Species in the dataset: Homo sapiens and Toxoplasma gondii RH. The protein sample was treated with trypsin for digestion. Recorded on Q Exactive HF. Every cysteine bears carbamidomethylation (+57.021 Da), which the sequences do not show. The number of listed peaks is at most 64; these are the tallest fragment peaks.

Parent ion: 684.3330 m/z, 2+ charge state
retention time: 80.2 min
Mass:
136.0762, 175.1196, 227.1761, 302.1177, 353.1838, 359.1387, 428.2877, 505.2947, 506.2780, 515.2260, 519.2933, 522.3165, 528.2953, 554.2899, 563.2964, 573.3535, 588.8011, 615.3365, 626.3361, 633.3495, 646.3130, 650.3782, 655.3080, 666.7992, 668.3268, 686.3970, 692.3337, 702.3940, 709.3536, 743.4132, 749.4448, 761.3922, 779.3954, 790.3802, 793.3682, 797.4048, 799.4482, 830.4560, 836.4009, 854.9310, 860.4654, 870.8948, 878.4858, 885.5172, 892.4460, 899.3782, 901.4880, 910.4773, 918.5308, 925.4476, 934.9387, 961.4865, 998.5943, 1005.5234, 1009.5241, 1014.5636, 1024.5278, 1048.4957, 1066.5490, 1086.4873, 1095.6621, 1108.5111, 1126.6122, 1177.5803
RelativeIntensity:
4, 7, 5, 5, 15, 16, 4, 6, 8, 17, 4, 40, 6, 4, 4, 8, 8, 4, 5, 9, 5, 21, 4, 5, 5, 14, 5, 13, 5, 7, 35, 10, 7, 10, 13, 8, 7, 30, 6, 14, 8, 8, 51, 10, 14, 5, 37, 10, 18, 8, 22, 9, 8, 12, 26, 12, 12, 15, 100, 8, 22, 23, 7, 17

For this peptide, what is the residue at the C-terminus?
The residue is arginine (R).

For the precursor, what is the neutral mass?
1366.651 Da, which is the difference m/z − 1.00728 multiplied by 2.

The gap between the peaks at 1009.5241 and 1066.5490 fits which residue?
Here the gap is 57.0249, a match for glycine (G) with its residue mass of 57.0215.

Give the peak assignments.
ion	m/z
y1	175.1196
y4	522.3165
y5	650.3782
y6	749.4448
y7	878.4858
y8	1009.5241
y9	1066.5490
b2	302.1177
b3	359.1387
y4-NH3	505.2947
y5-NH3	633.3495
y10-NH3	1177.5803
y10-H2O 2+	588.8011

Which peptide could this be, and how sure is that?
[Acetyl]-MQGMEVQPHIR, 99%

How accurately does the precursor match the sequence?
Computed m/z 684.3316, giving +2.1 ppm error.

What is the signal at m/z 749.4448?
That peak, m/z 749.4448, is y6: the last 6 residues (VQPHIR), charge 1+.

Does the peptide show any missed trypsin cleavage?
Missed sites: 0.